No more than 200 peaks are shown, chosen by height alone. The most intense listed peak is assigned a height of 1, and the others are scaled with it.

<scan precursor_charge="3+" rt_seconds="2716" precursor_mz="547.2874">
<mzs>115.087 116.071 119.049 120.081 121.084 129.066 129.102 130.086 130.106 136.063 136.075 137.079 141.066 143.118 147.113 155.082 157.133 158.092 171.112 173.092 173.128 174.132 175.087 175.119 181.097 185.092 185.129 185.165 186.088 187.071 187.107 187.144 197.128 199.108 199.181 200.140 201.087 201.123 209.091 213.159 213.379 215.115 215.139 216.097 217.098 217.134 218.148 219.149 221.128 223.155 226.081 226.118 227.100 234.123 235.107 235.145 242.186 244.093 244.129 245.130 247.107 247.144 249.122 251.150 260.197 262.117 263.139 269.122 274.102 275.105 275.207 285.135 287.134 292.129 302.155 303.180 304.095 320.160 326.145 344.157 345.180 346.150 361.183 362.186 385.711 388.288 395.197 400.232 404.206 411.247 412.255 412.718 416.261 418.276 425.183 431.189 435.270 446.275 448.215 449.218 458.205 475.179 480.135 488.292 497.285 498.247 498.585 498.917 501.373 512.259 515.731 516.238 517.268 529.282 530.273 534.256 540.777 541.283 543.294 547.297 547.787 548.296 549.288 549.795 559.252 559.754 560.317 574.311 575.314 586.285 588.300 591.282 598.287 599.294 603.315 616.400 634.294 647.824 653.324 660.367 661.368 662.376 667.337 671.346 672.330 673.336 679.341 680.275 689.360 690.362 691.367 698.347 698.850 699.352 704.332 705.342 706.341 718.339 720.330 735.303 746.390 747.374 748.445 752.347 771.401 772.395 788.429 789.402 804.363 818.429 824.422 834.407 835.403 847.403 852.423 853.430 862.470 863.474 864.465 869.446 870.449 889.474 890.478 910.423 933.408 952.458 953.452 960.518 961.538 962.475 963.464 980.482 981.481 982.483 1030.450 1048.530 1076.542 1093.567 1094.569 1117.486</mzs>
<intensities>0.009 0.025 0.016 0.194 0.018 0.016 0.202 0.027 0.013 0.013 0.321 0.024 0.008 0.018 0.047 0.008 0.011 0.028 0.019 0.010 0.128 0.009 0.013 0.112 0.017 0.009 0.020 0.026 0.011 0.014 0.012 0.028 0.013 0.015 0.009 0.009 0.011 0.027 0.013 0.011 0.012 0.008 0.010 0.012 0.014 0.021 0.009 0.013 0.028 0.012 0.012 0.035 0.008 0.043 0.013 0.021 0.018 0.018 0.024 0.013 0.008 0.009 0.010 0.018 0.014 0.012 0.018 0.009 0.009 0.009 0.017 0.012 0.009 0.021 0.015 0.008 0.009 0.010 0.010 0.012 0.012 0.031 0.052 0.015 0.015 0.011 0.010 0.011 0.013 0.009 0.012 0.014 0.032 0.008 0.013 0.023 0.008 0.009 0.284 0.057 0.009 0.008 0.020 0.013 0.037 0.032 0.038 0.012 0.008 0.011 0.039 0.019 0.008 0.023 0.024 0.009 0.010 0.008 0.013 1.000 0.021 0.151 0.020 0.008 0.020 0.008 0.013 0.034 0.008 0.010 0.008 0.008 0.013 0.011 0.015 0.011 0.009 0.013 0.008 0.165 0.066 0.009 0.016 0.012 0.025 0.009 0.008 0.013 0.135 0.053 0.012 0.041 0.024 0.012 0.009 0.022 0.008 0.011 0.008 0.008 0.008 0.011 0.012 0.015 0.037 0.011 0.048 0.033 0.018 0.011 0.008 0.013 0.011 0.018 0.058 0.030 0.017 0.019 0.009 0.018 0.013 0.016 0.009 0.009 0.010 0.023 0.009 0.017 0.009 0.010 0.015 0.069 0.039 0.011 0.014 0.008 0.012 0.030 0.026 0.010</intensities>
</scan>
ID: KLGFNEYQLVSGER
ID confidence: 99%
Also possible: none in contention
Modified residues: none
Error: +2.3 ppm
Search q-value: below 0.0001
Observed mass: 1638.840 Da
Labelled peaks:
* 120.081 = Imm-F
* 121.084 = Imm-F iso1
* 136.075 = Imm-Y
* 137.079 = Imm-Y iso1
* 143.118 = internal-LG-CO
* 158.092 = y1-NH3
* 171.112 = internal-LG
* 175.119 = y1
* 181.097 = y3++
* 185.165 = internal-LV-CO
* 187.071 = internal-GE
* 187.107 = internal-VS
* 213.159 = internal-LV
* 216.097 = y4-NH3++
* 226.081 = internal-NE-H2O
* 226.118 = internal-VSG-H2O
* 234.123 = internal-FN-CO
* 242.186 = b2
* 244.093 = internal-NE
* 244.129 = internal-VSG
* 262.117 = internal-FN
* 274.102 = internal-SGE
* 287.134 = y2-NH3
* 292.129 = internal-YQ
* 344.157 = y3-NH3
* 361.183 = y3
* 362.186 = y3 iso1
* 385.711 = y7-H2O++
* 431.189 = y4-NH3
* 446.275 = b4
* 448.215 = y4
* 449.218 = y4 iso1
* 534.256 = internal-EYQL
* 543.294 = b5-NH3
* 560.317 = b5
* 660.367 = y6
* 661.368 = a6
* 662.376 = a6 iso1
* 671.346 = b6-H2O
* 672.330 = b6-NH3
* 673.336 = b6-NH3 iso1
* 689.360 = b6
* 690.362 = b6 iso1
* 691.367 = b6 iso2
* 747.374 = y13-H2O++
* 771.401 = y7-NH3
* 788.429 = y7
* 834.407 = b7-H2O
* 835.403 = b7-H2O iso1
* 852.423 = b7
* 853.430 = b7 iso1
* 962.475 = b8-H2O
* 963.464 = b8-NH3
* 980.482 = b8
* 981.481 = b8 iso1
* 982.483 = b8 iso2
* 1076.542 = b9-NH3
* 1093.567 = b9
* 1094.569 = b9 iso1

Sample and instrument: In terms of species, the sample is from Maribacter sp. MAR_2009_72. Sample conditions: strain: MAR_2009_72 (DSM 29384); material: cells; medium: HaHa_100V with 0.3 g/L casamino acids; treatment: galactose; dose: 2 g/L; time: harvest at OD600 0.25. Enzyme: trypsin. The mass spectrometer used was Q Exactive HF, with HCD as the fragmentation method.